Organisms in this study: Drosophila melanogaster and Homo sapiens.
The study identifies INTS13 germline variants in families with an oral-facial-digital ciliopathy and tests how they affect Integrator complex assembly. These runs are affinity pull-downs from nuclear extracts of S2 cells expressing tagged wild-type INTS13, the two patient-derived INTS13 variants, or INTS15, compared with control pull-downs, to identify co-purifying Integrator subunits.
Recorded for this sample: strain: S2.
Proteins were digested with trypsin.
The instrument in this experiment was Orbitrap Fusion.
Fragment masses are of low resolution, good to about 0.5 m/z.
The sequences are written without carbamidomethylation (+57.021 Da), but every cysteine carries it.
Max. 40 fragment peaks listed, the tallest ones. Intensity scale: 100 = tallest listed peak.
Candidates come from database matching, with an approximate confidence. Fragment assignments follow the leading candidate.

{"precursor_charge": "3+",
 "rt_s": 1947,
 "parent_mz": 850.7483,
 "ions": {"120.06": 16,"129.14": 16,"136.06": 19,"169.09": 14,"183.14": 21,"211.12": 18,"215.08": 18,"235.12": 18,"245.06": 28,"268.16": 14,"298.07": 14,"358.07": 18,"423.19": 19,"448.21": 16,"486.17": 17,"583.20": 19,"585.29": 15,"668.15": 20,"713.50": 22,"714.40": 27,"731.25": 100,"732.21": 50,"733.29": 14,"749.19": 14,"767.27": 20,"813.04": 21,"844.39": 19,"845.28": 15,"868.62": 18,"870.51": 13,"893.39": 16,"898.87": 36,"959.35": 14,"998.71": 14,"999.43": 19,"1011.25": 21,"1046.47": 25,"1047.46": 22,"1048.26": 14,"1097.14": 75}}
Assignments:
129.14	y1-H2O
136.06	imm Y
235.12	a2
245.06	b2-H2O
423.19	b3
448.21	y4
668.15	b11(2+)
731.25	y7
732.21	y7 iso1
749.19	b6-H2O
767.27	b6
844.39	y8
959.35	y9
1011.25	b8
1046.47	y10
Shortlist:
#1 VYCESQPM[Oxidation]LPLGLSDIPGEAMVK - high
PTMs: oxidation on M8; Precursor error: +0.6 ppm; Backbone bonds with an ion: 9 of 22; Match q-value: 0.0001; Neutral mass: 2549.223 Da; Residues the ladder does not order: V1-C3, E4-Q6, P7-M8, L9-L11, G12-L13, P17-E19, A20-K23